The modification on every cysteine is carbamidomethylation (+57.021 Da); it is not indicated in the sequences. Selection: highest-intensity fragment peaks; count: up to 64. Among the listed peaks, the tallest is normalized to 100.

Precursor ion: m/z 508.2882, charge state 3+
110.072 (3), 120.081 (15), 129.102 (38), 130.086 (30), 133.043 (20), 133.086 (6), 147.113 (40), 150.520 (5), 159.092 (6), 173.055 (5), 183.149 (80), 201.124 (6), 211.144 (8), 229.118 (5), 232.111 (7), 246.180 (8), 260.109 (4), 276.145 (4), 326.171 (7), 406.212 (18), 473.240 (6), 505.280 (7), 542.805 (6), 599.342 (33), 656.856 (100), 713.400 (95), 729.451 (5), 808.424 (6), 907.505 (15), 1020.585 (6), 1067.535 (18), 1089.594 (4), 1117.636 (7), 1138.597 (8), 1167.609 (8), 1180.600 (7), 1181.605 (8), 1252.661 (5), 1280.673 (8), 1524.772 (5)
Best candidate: PLDLFRLYVCVK (secure, 99%)
Theoretical neutral mass: 1521.8378 Da
Error: +3.3 ppm
Cleavages seen: 8 of 11
Residues whose order the peaks leave open: F5-Y8
Annotated peaks:
110.072 3 n/a
120.081 15 imm. F
129.102 38 y1-H2O
130.086 30 y1-NH3
133.043 20 imm. C(cam)
133.086 6 n/a
147.113 40 y1
150.520 5 n/a
159.092 6 n/a
173.055 5 n/a
183.149 80 a2
201.124 6 int. LD-CO
211.144 8 b2
229.118 5 int. LD
232.111 7 n/a
246.180 8 y2
260.109 4 n/a
276.145 4 n/a
326.171 7 b3
406.212 18 y3
473.240 6 n/a
505.280 7 y4
542.805 6 y8++
599.342 33 y9++
656.856 100 y10++
713.400 95 y11++
729.451 5 n/a
808.424 6 n/a
907.505 15 n/a
1020.585 6 n/a
1067.535 18 n/a
1089.594 4 n/a
1117.636 7 b9
1138.597 8 n/a
1167.609 8 n/a
1180.600 7 n/a
1181.605 8 n/a
1252.661 5 n/a
1280.673 8 n/a
1524.772 5 n/a

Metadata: Organism(s): Homo sapiens. Sample conditions: strain: U2OS; treatment: hydroxyurea; time: 2 h; extract: His10-SUMO-2 conjugate purification (denaturing). The proteins were cleaved with trypsin. Method used for fragmentation: HCD.